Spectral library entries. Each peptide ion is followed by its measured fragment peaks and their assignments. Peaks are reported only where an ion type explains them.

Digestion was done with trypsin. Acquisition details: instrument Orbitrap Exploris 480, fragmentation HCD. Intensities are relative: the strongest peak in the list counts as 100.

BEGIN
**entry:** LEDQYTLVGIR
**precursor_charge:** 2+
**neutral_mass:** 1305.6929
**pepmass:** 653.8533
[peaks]
x=136.076 y=37 "immonium Y" | x=175.119 y=38 "y1" | x=215.139 y=78 "a2" | x=243.133 y=44 "b2" | x=288.203 y=100 "y2"
x=345.225 y=23 "y3" | x=358.162 y=13 "b3" | x=444.293 y=17 "y4" | x=557.373 y=16 "y5" | x=658.424 y=44 "y6"
x=821.488 y=46 "y7" | x=932.522 y=10 "y8-NH3" | x=949.545 y=22 "y8" | x=1064.576 y=57 "y9" | x=1193.607 y=14 "y10"
END
Estimated confidence: high

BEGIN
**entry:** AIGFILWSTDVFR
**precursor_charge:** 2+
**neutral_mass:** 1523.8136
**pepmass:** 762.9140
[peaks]
x=120.081 y=80 "immonium F" | x=157.134 y=70 "a2" | x=159.092 y=42 "immonium W" | x=175.119 y=39 "y1" | x=185.128 y=45 "b2"
x=199.180 y=17 "internal-IL-CO" | x=227.176 y=13 "internal-IL" | x=242.149 y=49 "b3" | x=272.173 y=11 "internal-LW-CO" | x=300.170 y=21 "internal-LW"
x=318.182 y=30 "internal-IGF" | x=389.220 y=37 "b4" | x=421.255 y=21 "y3" | x=502.299 y=11 "b5" | x=724.360 y=48 "y6"
x=910.443 y=100 "y7" | x=1023.526 y=98 "y8" | x=1136.609 y=55 "y9" | x=1340.703 y=37 "y11"
END
Estimated confidence: high

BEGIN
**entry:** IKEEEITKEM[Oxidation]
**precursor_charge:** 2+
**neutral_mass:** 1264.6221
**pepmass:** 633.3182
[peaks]
x=166.053 y=24 "y1" | x=187.144 y=23 "internal-IT-CO" | x=215.139 y=5 "internal-IT" | x=225.159 y=7 "b2-NH3" | x=230.150 y=27 "internal-TK"
x=240.134 y=19 "internal-KE-H2O" | x=242.186 y=41 "b2" | x=258.145 y=6 "internal-KE" | x=277.085 y=21 "y2-H2O" | x=295.096 y=13 "y2"
x=343.235 y=5 "a3" | x=353.219 y=6 "b3-H2O" | x=359.193 y=11 "y3-CH4SO" | x=371.229 y=27 "b3" | x=388.135 y=15 "internal-EEE"
x=413.712 y=15 "b7-NH3++" | x=423.191 y=36 "y3" | x=472.280 y=6 "a4" | x=500.271 y=6 "b4" | x=501.218 y=7 "internal-EEEI"
x=524.238 y=55 "y4" | x=544.779 y=13 "y9-CH4SO++" | x=567.772 y=7 "y9-H2O++" | x=568.266 y=13 "y9-NH3++" | x=576.776 y=100 "y9++"
x=601.319 y=19 "a5" | x=624.311 y=8 "parent-H2O++" | x=629.315 y=12 "b5" | x=637.323 y=25 "y5" | x=702.368 y=5 "y6-CH4SO"
x=742.397 y=8 "b6" | x=748.356 y=8 "y6-H2O" | x=766.365 y=23 "y6" | x=826.414 y=6 "b7-NH3" | x=831.410 y=7 "y7-CH4SO"
x=843.448 y=7 "b7" | x=877.395 y=9 "y7-H2O" | x=895.408 y=33 "y7" | x=960.451 y=24 "y8-CH4SO" | x=1006.441 y=24 "y8-H2O"
x=1024.450 y=91 "y8" | x=1152.550 y=6 "y9"
END
Estimated confidence: high

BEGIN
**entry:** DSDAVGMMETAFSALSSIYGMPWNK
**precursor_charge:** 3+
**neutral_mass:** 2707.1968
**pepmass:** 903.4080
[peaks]
x=120.081 y=60 "immonium F" | x=129.102 y=26 "y1-H2O" | x=136.076 y=52 "immonium Y" | x=147.114 y=16 "y1" | x=185.057 y=13 "b2-H2O"
x=203.067 y=13 "b2" | x=261.157 y=33 "y2" | x=300.085 y=21 "b3-H2O" | x=318.094 y=44 "b3" | x=389.130 y=58 "b4"
x=488.206 y=17 "b5" | x=544.289 y=100 "y4" | x=732.346 y=27 "y6" | x=895.414 y=40 "y7" | x=1008.515 y=14 "y8"
x=1095.547 y=18 "y9" | x=1182.578 y=20 "y10" | x=1295.657 y=13 "y11"
END
Estimated confidence: high